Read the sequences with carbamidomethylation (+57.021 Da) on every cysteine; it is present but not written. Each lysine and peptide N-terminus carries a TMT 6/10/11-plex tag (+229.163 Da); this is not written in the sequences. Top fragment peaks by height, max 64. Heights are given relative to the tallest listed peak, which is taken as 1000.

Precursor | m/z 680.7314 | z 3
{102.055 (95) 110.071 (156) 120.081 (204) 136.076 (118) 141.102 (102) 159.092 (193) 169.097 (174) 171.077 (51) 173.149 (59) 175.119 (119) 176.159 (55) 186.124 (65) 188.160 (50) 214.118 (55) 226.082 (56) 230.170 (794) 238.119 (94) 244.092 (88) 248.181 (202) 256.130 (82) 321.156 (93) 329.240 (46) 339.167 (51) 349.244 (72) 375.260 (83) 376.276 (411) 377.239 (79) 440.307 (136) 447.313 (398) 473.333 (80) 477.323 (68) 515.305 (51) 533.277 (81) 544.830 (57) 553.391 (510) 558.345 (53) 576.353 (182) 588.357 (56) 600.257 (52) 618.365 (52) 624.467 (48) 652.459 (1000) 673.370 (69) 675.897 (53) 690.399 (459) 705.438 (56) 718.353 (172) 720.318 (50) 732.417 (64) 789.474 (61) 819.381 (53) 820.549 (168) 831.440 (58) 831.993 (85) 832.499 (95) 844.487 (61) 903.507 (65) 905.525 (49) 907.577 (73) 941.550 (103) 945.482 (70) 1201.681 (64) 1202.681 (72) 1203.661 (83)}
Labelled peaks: 376.276 (y(1)) | 447.313 (y(2)) | 576.353 (y(3)) | 690.399 (y(4)) | 789.474 (y(5)) | 903.507 (y(6)) | 440.307 (b(2)) | 553.391 (b(3)) | 652.459 (b(4)) | 820.549 (b(6)) | 907.577 (b(7)) | 558.345 (y(3)-H2O) | 673.370 (y(4)-NH3) | 624.467 (a(4)) | 141.102 (internal PA-CO) | 169.097 (internal PA) | 186.124 (internal NV-CO) | 214.118 (internal NV) | 226.082 (internal EN-H2O) | 238.119 (internal PAS-H2O) | 244.092 (internal EN) | 256.130 (internal PAS) | 102.055 (imm. E) | 230.170 (whole tag)
Candidate: PLLVPASTENVNEAK (almost certain)
Calculated monoisotopic mass: 2039.1669 Da; Explained intensity: 61%; Bonds covered: 11 of 14; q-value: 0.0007; Protein match: Inter-alpha-trypsin inhibitor heavy chain H4 (ITIH4, Q3T052); Residues: 325-339; Measured neutral mass: 2039.172 Da; Order taken from the database: P1-L2, P5-A6, T8-E9

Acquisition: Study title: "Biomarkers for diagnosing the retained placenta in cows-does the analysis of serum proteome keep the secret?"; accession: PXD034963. Taxon: Bos taurus. Sample conditions: material: serum; time: 12-24 h after calving; mixed groups: retained placenta and physiologic puerperium samples plus pooled internal standard. Digest: trypsin. Analysis was carried out on Q Exactive.